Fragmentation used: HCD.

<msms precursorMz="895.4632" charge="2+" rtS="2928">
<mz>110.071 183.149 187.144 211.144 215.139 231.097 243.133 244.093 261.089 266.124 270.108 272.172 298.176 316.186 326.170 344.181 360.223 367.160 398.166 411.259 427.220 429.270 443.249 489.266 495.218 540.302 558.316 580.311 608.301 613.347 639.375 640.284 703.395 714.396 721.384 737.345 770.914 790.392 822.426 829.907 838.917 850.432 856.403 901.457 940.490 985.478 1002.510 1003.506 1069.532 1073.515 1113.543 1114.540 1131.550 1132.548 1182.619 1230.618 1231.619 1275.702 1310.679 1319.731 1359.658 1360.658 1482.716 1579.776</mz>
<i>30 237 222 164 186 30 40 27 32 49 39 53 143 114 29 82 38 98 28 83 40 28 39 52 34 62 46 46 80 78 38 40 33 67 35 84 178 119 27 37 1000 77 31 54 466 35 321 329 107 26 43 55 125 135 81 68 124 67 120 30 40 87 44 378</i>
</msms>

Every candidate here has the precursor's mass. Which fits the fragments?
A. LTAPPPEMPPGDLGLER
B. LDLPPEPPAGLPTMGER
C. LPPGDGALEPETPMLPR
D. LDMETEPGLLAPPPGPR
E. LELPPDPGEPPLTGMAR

Result: C, LPPGDGALEPETPMLPR. b and y ions matched: 2 for A, 1 for B, 15 for C, 2 for D and 2 for E.

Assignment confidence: 0.99
Peak identities: 272.172: y2 +PR | 613.347: y5 +PML | 714.396: y6 +T | 940.490: y8 +PE | 1069.532: y9 +E | 1182.619: y10 +L | 1310.679: y12 +GA | 1482.716: y14 +GD | 1579.776: y15 +P | 790.392: y15++ | 838.917: y16++ +P | 211.144: b2 +LP | 608.301: b7 | 721.384: b8 +L | 850.432: b9 +E | 829.907: y16-H2O++ | 183.149: a2 | 580.311: a7 | 215.139: internal LE-CO | 231.097: internal ET | 243.133: internal LE | 244.093: internal DGA | 270.108: internal PGD | 367.160: internal PPGD | 398.166: internal PGDGA | 495.218: internal PPGDGA